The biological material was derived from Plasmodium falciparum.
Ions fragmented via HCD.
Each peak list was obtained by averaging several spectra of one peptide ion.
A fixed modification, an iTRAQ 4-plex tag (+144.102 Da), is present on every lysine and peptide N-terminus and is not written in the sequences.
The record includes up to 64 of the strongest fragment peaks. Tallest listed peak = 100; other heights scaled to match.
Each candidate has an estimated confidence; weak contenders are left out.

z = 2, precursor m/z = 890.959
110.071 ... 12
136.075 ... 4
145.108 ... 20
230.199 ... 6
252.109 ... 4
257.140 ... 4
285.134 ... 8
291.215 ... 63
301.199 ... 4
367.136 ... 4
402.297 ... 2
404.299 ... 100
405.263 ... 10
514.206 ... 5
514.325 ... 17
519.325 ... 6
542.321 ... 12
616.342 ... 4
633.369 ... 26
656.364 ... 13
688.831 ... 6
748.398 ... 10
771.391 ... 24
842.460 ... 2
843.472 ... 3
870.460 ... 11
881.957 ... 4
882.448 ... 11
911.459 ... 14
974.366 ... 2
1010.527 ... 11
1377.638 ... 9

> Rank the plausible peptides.
LFHNDVYDNDIK - 99%

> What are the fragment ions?
imm H (110.071), imm Y (136.075), whole tag (145.108), a1 (230.199), internal HN (252.109), internal FH-CO (257.140), internal FH (285.134), y1 (291.215), internal HND (367.136), y2 (404.299), b2 (405.263), internal FHND (514.206), a3 (514.325), y3 (519.325), b3 (542.321), y4-NH3 (616.342), y4 (633.369), b4 (656.364), y10^2+ (688.831), y5 (748.398), b5 (771.391), a6 (842.460), b6 (870.460), precursor-H2O^2+ (881.957), precursor-NH3^2+ (882.448), y6 (911.459), y7 (1010.527)

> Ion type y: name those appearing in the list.
y1, y2, y3, y4, y5, y6, y7 and y10.

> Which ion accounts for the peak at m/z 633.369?
m/z 633.369: y4, the last 4 residues (NDIK), charge 1+.

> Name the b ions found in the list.
b2, b3, b4, b5 and b6.